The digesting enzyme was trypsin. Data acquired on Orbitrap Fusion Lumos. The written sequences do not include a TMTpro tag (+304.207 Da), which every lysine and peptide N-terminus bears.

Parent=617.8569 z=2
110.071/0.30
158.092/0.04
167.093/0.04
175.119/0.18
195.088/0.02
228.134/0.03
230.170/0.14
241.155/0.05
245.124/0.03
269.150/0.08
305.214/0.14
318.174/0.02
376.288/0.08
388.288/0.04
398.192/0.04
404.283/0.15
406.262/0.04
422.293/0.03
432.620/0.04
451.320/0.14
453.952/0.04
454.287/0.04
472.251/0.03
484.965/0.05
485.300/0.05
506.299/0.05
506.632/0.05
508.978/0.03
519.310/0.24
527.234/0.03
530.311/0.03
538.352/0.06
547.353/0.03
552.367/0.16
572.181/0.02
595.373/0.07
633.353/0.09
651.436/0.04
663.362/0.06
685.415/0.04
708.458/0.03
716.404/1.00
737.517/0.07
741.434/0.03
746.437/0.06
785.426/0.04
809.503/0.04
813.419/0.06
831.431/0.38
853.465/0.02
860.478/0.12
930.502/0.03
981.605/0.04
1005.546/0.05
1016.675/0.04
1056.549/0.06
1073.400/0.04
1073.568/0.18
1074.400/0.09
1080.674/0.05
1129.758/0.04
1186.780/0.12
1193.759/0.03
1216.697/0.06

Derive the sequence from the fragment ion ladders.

In neutral form, the 2+ precursor at m/z 617.8569 has a mass of 1233.699 Da.

Starting from water plus a proton (19.018), the y series reads from the C-terminus:
y1 175.119: +156.101 = R
y(n) 716.404: +541.285 = a gap, not read here
y(n) 831.431: +115.027 = tentatively D
Delta (MH+ - last y): 403.28 = V with the terminal +304.21

From a start of one proton (1.007), the b ions read from the N-terminal end:
b1 404.283: +403.276 = V with the terminal +304.21
b2 519.310: +115.027 = tentatively D
b(n) 633.353: +114.043 = tentatively N, or G + G
b(n) 746.437: +113.084 = L/I
b(n) 860.478: +114.041 = N
Mass difference, last b ion to MH+ minus H2O: 356.22 = a gap, not read here

Between the cleavages of b 860.478 and y 175.119, by the precursor mass: 200.12 = a mass that would fit L/I + S, or T + V

Partial sequence: V[115.027][114.043]LN[200.12]R. L is written for L/I.

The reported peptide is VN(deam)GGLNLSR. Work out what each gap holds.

Gap 115.027 -> N(deam) (115.027)
Gap 114.043 -> GG (114.043)
Gap 200.12 -> LS (200.116)
Its calculated mass is 1233.700 Da, and the precursor gives 1233.699.

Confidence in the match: 99%
Identified fragments: 158.092 [y1-NH3] | 175.119 [y1] | 228.134 [int LN] | 245.124 [y2-NH3] | 305.214 [intact tag] | 376.288 [a1] | 404.283 [b1] | 472.251 [y4-NH3] | 519.310 [b2] | 633.353 [b4] | 716.404 [y7] | 746.437 [b5] | 813.419 [y8-H2O] | 831.431 [y8] | 860.478 [b6]